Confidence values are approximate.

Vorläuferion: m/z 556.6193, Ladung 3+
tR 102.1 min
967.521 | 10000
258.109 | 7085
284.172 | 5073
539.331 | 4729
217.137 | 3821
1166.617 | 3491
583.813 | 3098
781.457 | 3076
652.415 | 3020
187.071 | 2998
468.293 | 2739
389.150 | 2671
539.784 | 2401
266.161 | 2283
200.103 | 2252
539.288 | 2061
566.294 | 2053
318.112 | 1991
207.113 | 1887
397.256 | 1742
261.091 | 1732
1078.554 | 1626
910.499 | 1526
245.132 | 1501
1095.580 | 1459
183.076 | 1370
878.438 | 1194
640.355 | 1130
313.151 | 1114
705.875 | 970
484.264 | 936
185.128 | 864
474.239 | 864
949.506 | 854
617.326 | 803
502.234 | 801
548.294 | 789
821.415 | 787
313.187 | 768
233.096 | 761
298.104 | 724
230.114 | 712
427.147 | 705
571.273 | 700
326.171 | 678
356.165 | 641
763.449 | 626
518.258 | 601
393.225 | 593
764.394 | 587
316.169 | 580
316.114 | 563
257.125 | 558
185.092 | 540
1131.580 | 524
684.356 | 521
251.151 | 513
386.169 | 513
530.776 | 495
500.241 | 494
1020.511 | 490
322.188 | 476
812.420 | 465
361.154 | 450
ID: AGEMIAQGEELAAIHK
Confidence: very high
Formula: C71H118N20O24S | Calculated mass: 1666.8349 Da | Mass error: +0.7 ppm | Explained intensity: 84% | Bonds covered: 12 of 15
Labelled peaks: 284.172 [y2+] | 397.256 [y3+] | 468.293 [y4+] | 539.331 [y5+] | 652.415 [y6+] | 781.457 [y7+] | 910.499 [y8+] | 967.521 [y9+] | 484.264 [y9++] | 1095.580 [y10+] | 548.294 [y10++] | 1166.617 [y11+] | 583.813 [y11++] | 640.355 [y12++] | 705.875 [y13++] | 258.109 [b3+] | 389.150 [b4+] | 502.234 [b5+] | 266.161 [y2-H2O+] | 763.449 [y7-H2O+] | 949.506 [y9-H2O+] | 1078.554 [y10-NH3+] | 539.288 [y10-H2O++] | 539.784 [y10-NH3++] | 230.114 [a3+] | 361.154 [a4+] | 474.239 [a5+] | 185.128 [IA internal] | 187.071 [GE internal] | 200.103 [AQ internal] | 217.137 [MI-CO internal] | 233.096 [EM-CO internal] | 245.132 [MI internal] | 251.151 [IH internal] | 257.125 [AQG internal] | 261.091 [EM internal] | 298.104 [GEE-H2O internal] | 313.187 [IAQ internal] | 316.114 [GEE internal] | 316.169 [MIA internal] | 318.112 [GEM internal] | 322.188 [AIH internal] | 386.169 [AQGE internal] | 393.225 [AAIH internal]

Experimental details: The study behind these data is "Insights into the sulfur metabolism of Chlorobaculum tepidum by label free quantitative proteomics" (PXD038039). The origin of the sample is Chlorobaculum tepidum TLS. Experimental condition: material: whole cell lysate; time: 40 hours post incubation. The protein sample was treated with trypsin for digestion. Fragmentation used: HCD.